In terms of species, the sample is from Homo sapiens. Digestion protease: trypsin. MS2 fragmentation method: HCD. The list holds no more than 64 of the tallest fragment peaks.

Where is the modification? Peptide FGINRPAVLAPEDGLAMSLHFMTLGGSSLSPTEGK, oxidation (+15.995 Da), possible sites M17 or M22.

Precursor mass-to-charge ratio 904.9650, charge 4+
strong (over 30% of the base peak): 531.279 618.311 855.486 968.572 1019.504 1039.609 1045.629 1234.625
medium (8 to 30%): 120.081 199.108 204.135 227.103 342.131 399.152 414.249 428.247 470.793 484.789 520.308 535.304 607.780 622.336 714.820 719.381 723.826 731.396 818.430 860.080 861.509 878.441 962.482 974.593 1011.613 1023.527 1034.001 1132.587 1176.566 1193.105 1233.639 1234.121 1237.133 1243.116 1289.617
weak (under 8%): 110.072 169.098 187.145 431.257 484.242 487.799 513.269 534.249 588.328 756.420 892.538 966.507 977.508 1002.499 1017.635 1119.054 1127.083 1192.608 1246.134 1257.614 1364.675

A fit to b_21++ at 1127.083 and y_14 at 1364.675 is obtained with M17 and not with M22. M17 is the modified position, so the peptide reads FGINRPAVLAPEDGLAM[Oxidation]SLHFMTLGGSSLSPTEGK.

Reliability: 0.98
Peaks accounted for: 110.07 -> imm H, 120.08 -> imm F, 169.10 -> int PA, 199.11 -> int PT, 204.14 -> y_2, 227.10 -> int PE, 342.13 -> int PED, 399.15 -> int PEDG, 428.25 -> b_8++, 484.79 -> b_9++, 513.27 -> y_5-H2O, 520.31 -> b_10++, 531.28 -> y_5, 588.33 -> b_5, 618.31 -> y_6, 719.38 -> b_14++, 731.40 -> y_7, 756.42 -> b_7, 818.43 -> y_8, 855.49 -> b_8, 860.08 -> y_25+++, 962.48 -> y_10, 968.57 -> b_9, 1011.61 -> a_10, 1019.50 -> y_11, 1034.00 -> y_20++, 1039.61 -> b_10, 1119.05 -> y_22++, 1127.08 -> b_21++, 1132.59 -> y_12, 1176.57 -> y_23++, 1192.61 -> b_22++, 1193.11 -> b_22++ isotope, 1233.64 -> y_13, 1234.12 -> b_23-H2O++, 1234.63 -> b_23-H2O++ isotope, 1243.12 -> b_23++, 1257.61 -> y_25-CH4SO++, 1289.62 -> y_25++, 1364.68 -> y_14